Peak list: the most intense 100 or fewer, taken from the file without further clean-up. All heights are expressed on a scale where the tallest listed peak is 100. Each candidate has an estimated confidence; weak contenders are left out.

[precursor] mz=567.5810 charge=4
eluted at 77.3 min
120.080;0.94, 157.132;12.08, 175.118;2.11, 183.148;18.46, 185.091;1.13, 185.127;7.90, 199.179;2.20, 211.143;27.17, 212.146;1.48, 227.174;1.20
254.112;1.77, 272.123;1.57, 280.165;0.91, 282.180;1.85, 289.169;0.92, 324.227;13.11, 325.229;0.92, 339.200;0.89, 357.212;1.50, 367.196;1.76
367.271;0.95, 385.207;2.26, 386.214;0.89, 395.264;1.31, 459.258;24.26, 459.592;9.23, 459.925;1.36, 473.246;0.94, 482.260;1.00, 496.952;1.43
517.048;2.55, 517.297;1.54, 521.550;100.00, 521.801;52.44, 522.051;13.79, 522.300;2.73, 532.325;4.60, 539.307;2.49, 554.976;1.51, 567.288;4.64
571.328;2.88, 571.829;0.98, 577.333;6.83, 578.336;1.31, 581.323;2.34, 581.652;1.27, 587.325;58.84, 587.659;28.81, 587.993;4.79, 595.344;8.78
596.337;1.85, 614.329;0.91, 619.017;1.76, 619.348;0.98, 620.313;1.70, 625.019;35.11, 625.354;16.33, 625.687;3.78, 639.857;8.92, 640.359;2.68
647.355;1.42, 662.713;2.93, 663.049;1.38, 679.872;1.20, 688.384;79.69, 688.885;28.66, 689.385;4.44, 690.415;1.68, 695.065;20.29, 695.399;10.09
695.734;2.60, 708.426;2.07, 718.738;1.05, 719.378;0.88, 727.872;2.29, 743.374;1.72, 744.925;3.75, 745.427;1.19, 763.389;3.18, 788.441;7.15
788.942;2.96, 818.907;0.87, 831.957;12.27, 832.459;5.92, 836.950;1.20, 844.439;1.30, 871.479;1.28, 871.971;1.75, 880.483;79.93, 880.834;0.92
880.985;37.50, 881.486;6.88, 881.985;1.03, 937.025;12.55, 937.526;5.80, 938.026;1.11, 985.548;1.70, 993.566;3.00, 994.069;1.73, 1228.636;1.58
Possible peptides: {"LAPLLPSSLPHRPQIDMLIR": "firm, 99%"}
Modifications: none
Bonds covered: 16 of 19
Source protein: L-ornithine N(5)-monooxygenase [NAD(P)H] (FGENESH: predicted gene_15.170, A0A0K3CPW6)
Position in protein: 290-309
Protein's organism: Rhodotorula toruloides
Residues whose order the peaks leave open: Q14-I15, M17-I19
Matched peaks: y1 175.118, y4 532.325, y5 647.355, y8 985.548, y9++ 571.328, y10++ 639.857, y11++ 688.384, y11+++ 459.258, y12++ 744.925, y12+++ 496.952, y13++ 788.441, y14++ 831.957, y14+++ 554.976, y15++ 880.483, y15+++ 587.325, y16++ 937.025, y16+++ 625.019, y17++ 993.566, y17+++ 662.713, y18+++ 695.065, y18++++ 521.550, y19+++ 718.738, y19++++ 539.307, b2 185.127, b3 282.180, b4 395.264, b13++ 690.415, y11-NH3++ 679.872, y15-NH3++ 871.971, a2 157.132, a4 367.271, PL-CO internal 183.148, PS internal 185.091, LL-CO internal 199.179, PL internal 211.143, LL internal 227.174, PSS-H2O internal 254.112, PSS internal 272.123, PLL internal 324.227, PQI internal 339.200, LPSS internal 385.207, PSSLP internal 482.260, PLLPSS internal 595.344, PL internal isotope 212.146, PLL internal isotope 325.229, y11+++ isotope 459.592, y11+++ 2nd isotope 459.925, y18++++ isotope 521.801, y18++++ 2nd isotope 522.051, y18++++ 3rd isotope 522.300, y9++ isotope 571.829, y15+++ isotope 587.659, y15+++ 2nd isotope 587.993, y16+++ isotope 625.354, y16+++ 2nd isotope 625.687, y10++ isotope 640.359, y17+++ isotope 663.049, y11++ isotope 688.885, y11++ 2nd isotope 689.385, y18+++ isotope 695.399, y18+++ 2nd isotope 695.734, y12++ isotope 745.427, y13++ isotope 788.942, y14++ isotope 832.459, y15++ isotope 880.985, y15++ 2nd isotope 881.486, y15++ 3rd isotope 881.985, y16++ isotope 937.526, y16++ 2nd isotope 938.026, y17++ isotope 994.069
Probably co-isolated: HLYSLEAGDEIHALVFSPNR, 4+, precursor 567.79. Ions: y3 386.214, y4 473.246, b5 614.329, y5 620.313, y6 719.378, b6 743.374

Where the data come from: The study covers Yarrowia lipolytica and Rhodotorula toruloides. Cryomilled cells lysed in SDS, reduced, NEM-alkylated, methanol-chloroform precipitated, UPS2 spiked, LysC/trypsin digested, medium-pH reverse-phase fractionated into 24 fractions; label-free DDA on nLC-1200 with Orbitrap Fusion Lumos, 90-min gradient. The digesting enzyme was trypsin. Precursor fragmentation: HCD.